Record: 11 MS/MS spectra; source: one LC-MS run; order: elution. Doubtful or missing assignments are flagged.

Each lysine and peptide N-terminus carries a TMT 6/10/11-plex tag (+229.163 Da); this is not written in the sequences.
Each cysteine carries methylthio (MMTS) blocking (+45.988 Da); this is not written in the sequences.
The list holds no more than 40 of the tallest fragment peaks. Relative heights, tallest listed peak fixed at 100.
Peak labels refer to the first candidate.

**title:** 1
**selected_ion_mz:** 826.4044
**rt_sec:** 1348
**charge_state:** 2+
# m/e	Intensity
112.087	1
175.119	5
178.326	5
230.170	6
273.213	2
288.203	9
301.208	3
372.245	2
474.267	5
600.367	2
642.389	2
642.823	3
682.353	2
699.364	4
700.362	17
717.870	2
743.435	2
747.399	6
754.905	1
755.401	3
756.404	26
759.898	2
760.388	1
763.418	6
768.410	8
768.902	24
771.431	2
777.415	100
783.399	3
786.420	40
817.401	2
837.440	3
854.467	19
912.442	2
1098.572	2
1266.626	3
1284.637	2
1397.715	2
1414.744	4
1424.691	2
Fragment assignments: 112.087 (immonium R-NH3), 175.119 (y1), 230.170 (intact tag), 273.213 (a1), 288.203 (y2), 301.208 (b1), 372.245 (b2), 474.267 (y4), 642.389 (b5), 682.353 (y6-H2O), 700.362 (y6), 743.435 (a6), 771.431 (b6), 777.415 (prec-H3PO4 2+), 783.399 (y7-H3PO4), 817.401 (prec-H2O 2+), 854.467 (b7-H3PO4), 912.442 (y8-H3PO4), 1266.626 (b11-H3PO4)
Candidate sequences:
1. AAGGRET[Phospho]PQ[Deamidated]GELR (0.90)
Chemical formula: C62[13C]4H112N20[15N]O26P; Calculated monoisotopic mass: 1650.7930 Da; Error: +0.8 ppm; Bond coverage: 8 of 12; Residues whose order the peaks leave open: G3-R5, P8-Q9, G10-E11

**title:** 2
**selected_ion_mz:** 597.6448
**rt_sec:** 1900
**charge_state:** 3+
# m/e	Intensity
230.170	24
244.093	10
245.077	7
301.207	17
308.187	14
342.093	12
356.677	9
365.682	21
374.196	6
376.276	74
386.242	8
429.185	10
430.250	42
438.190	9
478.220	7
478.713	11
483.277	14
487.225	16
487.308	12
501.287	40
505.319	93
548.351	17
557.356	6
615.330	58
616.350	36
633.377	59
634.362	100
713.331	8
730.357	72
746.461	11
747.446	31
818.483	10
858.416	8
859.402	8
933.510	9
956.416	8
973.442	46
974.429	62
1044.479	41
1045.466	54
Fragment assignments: 230.170 (intact tag), 244.093 (internal-DQ), 301.207 (b1), 376.276 (y1), 430.250 (b2), 483.277 (b3-H2O), 487.308 (y2-H2O), 501.287 (b3), 505.319 (y2), 615.330 (b4), 616.350 (y3-H2O), 634.362 (y3), 713.331 (b5-NH3), 730.357 (b5), 747.446 (y4), 818.483 (y5), 858.416 (b6), 933.510 (y6), 956.416 (b7-NH3), 973.442 (b7), 1044.479 (b8)
Candidate sequences:
1. AEANDQDAIQ[Deamidated]EK (0.95)
Chemical formula: C69[13C]8H125N17[15N]2O29; Calculated monoisotopic mass: 1789.9100 Da; Error: +1.5 ppm; Bond coverage: 11 of 11; Residues whose order the peaks leave open: none

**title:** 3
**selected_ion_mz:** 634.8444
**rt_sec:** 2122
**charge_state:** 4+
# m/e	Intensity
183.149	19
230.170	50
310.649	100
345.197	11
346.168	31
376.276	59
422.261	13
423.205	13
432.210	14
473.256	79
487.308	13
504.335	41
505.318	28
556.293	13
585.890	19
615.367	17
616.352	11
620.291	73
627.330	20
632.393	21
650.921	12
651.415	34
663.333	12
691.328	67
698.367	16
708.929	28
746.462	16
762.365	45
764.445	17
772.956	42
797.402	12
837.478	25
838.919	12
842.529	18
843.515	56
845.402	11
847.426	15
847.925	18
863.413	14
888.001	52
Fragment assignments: 230.170 (intact tag), 345.197 (b1), 376.276 (y1), 422.261 (y5 2+), 473.256 (b2), 487.308 (y2-NH3), 504.335 (y2), 556.293 (b3-CH4SO), 615.367 (y3-H2O), 616.352 (y3-NH3), 620.291 (b3), 627.330 (b4-CH4SO), 651.415 (y7 2+), 663.333 (a4), 691.328 (b4), 698.367 (b5-CH4SO), 708.929 (y8 2+), 746.462 (y4), 762.365 (b5), 764.445 (y9-NH3 2+), 772.956 (y9 2+), 837.478 (y10 2+), 838.919 (b11-NH3 2+), 843.515 (y5), 845.402 (b6-H2O), 847.426 (b11 2+), 847.925 (b11 2+ 13C), 863.413 (b6), 888.001 (y11 2+)
Candidate sequences:
1. DQM[Oxidation]AATEQDKTPLQ[Deamidated]QK (0.60)
2. DQM[Oxidation]AATEQDKTPLQQ[Deamidated]K (0.25)
The fragments leave the site open.

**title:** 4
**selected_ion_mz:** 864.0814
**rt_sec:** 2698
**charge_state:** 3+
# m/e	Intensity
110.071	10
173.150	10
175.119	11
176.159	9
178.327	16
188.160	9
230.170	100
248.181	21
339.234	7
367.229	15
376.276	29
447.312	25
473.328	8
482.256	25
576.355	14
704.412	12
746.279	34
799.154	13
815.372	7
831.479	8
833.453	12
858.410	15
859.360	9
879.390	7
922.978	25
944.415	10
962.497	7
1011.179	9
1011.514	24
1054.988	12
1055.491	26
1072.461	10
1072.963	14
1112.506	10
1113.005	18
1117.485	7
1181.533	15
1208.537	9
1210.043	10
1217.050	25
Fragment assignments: 110.071 (immonium H), 230.170 (intact tag), 339.234 (a1), 367.229 (b1), 376.276 (y1), 447.312 (y2), 482.256 (b2), 576.355 (y3), 704.412 (y4), 746.279 (b4), 833.453 (y5), 858.410 (prec-NH3 3+), 859.360 (b5), 879.390 (b12 2+), 922.978 (y13 2+), 962.497 (y6), 1054.988 (y15 2+), 1055.491 (y15 2+ 13C), 1072.461 (b15 2+), 1072.963 (b15 2+ 13C), 1112.506 (y16 2+), 1113.005 (y16 2+ 13C)
Candidate sequences:
1. HDCDLLREQNEEEQEAK (0.75)

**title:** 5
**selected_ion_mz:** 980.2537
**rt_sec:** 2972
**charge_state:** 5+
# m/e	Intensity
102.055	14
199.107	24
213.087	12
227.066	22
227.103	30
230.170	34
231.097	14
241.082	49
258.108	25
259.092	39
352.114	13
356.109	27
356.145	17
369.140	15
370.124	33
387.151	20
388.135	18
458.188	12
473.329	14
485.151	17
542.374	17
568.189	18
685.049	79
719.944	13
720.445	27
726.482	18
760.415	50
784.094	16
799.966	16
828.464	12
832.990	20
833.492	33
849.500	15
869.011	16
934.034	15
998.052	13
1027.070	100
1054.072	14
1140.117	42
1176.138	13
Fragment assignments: 102.055 (immonium E), 230.170 (intact tag), 473.329 (y2), 542.374 (y5 2+), 719.944 (y8 2+), 726.482 (y4), 784.094 (y16 3+), 832.990 (y10 2+), 833.492 (y10 2+ 13C)
Candidate sequences:
1. ETEQVEEQY[Phospho]EEEEEAQEEEVQEEAPEPEEKPRPK (0.40)
2. ET[Phospho]EQVEEQYEEEEEAQEEEVQEEAPEPEEKPRPK (0.20)
The fragments leave the site open.

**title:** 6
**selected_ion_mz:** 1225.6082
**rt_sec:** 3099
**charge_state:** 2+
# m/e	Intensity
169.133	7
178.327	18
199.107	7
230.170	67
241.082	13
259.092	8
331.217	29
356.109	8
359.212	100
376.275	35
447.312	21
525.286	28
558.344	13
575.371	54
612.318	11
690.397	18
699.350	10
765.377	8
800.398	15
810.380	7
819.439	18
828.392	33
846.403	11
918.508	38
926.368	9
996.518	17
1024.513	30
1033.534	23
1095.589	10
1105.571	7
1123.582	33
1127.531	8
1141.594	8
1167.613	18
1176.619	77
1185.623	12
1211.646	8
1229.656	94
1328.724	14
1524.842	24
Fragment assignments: 230.170 (intact tag), 331.217 (a1), 359.212 (b1), 376.275 (y1), 447.312 (y2), 525.286 (b3-H2O), 558.344 (y3-NH3), 575.371 (y3), 612.318 (b4-H3PO4), 690.397 (y4), 699.350 (b5-H3PO4), 819.439 (y5), 828.392 (b6-H3PO4), 918.508 (y6), 926.368 (b6), 1024.513 (b8-H3PO4), 1033.534 (y7), 1123.582 (b9-H3PO4), 1176.619 (prec-H3PO4 2+), 1211.646 (y9-H2O), 1229.656 (y9), 1328.724 (y10), 1524.842 (y12)
Candidate sequences:
1. EPSS[Phospho]SQ[Deamidated]PVVPVDVEDQAK (0.90)
Chemical formula: C97[13C]8H171N22[15N]2O40P; Calculated monoisotopic mass: 2449.2031 Da; Error: -0.5 ppm; Bond coverage: 11 of 17; Residues whose order the peaks leave open: P2-Q6, P7-V8, P10-V11

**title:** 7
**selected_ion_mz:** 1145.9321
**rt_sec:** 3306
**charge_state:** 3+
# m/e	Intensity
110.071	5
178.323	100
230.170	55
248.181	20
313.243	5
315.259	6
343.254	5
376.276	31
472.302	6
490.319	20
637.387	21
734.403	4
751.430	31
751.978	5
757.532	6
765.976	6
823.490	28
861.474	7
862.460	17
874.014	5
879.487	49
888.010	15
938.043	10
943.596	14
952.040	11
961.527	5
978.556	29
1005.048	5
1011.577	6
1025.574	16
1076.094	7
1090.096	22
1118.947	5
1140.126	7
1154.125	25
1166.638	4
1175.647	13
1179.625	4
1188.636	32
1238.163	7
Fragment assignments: 230.170 (intact tag), 315.259 (a1), 343.254 (b1), 376.276 (y1), 472.302 (b5 2+), 490.319 (y2), 637.387 (y3), 734.403 (y4-NH3), 751.430 (y4), 757.532 (b3), 765.976 (b8 2+), 823.490 (b9 2+), 862.460 (y5-NH3), 879.487 (y5), 888.010 (b10 2+), 943.596 (b5), 952.040 (b11 2+), 961.527 (y6-NH3), 978.556 (y6), 1025.574 (b12 2+), 1090.096 (b13 2+), 1154.125 (b14 2+)
Candidate sequences:
1. LGKADETKDEQFEQCVQNFNK selected as M+2 (0.98)
Chemical formula: C138[13C]16H245N33[15N]4O46S2; Calculated monoisotopic mass: 3432.7829 Da; Bond coverage: 16 of 20; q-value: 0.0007; Residues whose order the peaks leave open: G2-K3, A4-D5, E6-K8

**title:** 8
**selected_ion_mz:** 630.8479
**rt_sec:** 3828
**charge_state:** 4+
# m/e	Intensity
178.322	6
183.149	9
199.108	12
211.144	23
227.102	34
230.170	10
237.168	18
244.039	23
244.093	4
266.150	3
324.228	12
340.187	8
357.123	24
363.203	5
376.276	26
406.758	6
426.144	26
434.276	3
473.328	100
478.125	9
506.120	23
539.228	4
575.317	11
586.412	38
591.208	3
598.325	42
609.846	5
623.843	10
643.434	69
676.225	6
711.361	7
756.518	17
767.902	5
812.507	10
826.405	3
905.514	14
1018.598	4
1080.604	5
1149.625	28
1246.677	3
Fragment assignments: 230.170 (intact tag), 237.168 (y2 2+), 340.187 (internal-IPE), 376.276 (y1), 406.758 (y5 2+), 473.328 (y2), 586.412 (y3), 812.507 (y5)
Candidate sequences:
1. EPKEAGALDS[Phospho]GIPELPK selected as M+2 (0.85)
Chemical formula: C101[13C]12H188N22[15N]3O36P; Calculated monoisotopic mass: 2517.3700 Da; Bond coverage: 4 of 16; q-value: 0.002; Residues whose order the peaks leave open: E1-I12, P13-E14

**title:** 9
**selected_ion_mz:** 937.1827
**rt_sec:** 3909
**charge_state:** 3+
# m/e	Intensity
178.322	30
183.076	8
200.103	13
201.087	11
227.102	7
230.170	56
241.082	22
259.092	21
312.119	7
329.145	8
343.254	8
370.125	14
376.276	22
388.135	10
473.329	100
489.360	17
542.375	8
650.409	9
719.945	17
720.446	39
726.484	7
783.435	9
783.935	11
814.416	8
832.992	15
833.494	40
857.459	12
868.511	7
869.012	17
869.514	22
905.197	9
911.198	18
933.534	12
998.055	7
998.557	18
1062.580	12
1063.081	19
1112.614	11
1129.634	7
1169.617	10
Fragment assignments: 230.170 (intact tag), 343.254 (b1), 376.276 (y1), 473.329 (y2), 832.992 (y11-NH3 2+), 857.459 (b11 2+)
Candidate sequences:
1. IGGGEY[Phospho]IELKN[Deamidated]PVIAQDPK (0.20)
2. IGGGEY[Phospho]IELKNPVIAQDPK selected as M+1 (0.10)
3. IGGGEY[Phospho]IELKNPVIAQ[Deamidated]DPK (0.05)
A deamidated peptide is hard to tell from a heavier isotope of the unmodified one.

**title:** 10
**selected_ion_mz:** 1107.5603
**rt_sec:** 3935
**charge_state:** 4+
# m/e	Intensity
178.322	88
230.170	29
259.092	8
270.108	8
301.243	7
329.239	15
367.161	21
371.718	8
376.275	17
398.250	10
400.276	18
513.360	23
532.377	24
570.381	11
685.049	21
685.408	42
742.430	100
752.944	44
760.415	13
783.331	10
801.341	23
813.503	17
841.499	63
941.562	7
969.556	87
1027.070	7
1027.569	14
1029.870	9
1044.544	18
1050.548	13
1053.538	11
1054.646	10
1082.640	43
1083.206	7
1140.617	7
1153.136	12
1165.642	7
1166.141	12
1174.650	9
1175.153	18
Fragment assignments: 230.170 (intact tag), 270.108 (internal-PGD), 301.243 (a1), 329.239 (b1), 367.161 (internal-PPGD), 376.275 (y1), 398.250 (y7 3+), 400.276 (b2), 513.360 (b3), 532.377 (y2), 570.381 (b4), 685.408 (b5), 742.430 (b6), 752.944 (y11 2+), 813.503 (a7), 841.499 (b7), 941.562 (a8), 969.556 (b8), 1054.646 (a9), 1082.640 (b9), 1174.650 (y20-H3PO4 2+), 1175.153 (y20-H3PO4 2+ 13C)
Candidate sequences:
1. VALGDGVQLPPGDYSTT[Phospho]PGGTLFSTT[Phospho]PGGTRIIYDRK selected as M+1 (0.20)
2. VALGDGVQLPPGDYSTT[Phospho]PGGT[Phospho]LFSTTPGGTRIIYDRK selected as M+1 (0.10)
3. VALGDGVQLPPGDYSTT[Phospho]PGGTLFS[Phospho]TTPGGTRIIYDRK selected as M+1 (0.05)
4. VALGDGVQLPPGDYS[Phospho]TTPGGTLFSTT[Phospho]PGGTRIIYDRK selected as M+1 (0.05)
The fragments leave the site open.

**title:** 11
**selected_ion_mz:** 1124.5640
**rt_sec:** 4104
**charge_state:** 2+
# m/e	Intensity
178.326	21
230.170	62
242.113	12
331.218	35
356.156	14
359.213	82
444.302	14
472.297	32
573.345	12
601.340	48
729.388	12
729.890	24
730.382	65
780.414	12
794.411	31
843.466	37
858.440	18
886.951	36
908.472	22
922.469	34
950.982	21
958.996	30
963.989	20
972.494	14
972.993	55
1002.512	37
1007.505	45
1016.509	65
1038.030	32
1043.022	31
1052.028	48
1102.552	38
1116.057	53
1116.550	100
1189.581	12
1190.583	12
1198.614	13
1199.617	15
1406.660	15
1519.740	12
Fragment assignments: 230.170 (intact tag), 331.218 (a1), 359.213 (b1), 444.302 (a2), 472.297 (b2), 573.345 (a3), 601.340 (b3), 729.388 (b10 2+), 730.382 (b4), 843.466 (b5), 972.494 (b16 2+), 1043.022 (b18-NH3 2+), 1116.057 (prec-NH3 2+), 1116.550 (prec-NH3 2+ 13C), 1189.581 (y12), 1190.583 (y12 13C), 1198.614 (b8-NH3), 1199.617 (b8-NH3 13C)
Candidate sequences:
1. ELEEISERLEEAGGATSAQ (0.90)
Chemical formula: C90[13C]4H155N24[15N]O38; Calculated monoisotopic mass: 2247.1069 Da; Error: +2.9 ppm; Bond coverage: 8 of 18; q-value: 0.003; Cleavage: one end was not made by the enzyme; Residues whose order the peaks leave open: S6-E7, R8-E10, E11-T16, S17-Q19

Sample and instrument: The analysed material came from Mus musculus. Experimental condition: strain: C57BL/6J; material: quadriceps muscle; extract: TiO2 phosphopeptide enrichment (acetyl-lysine flow-through); sex: male; mixed groups: young, aged, aged + Corylin, pooled reference. The protein sample was treated with trypsin for digestion. The data come from Orbitrap Fusion Lumos.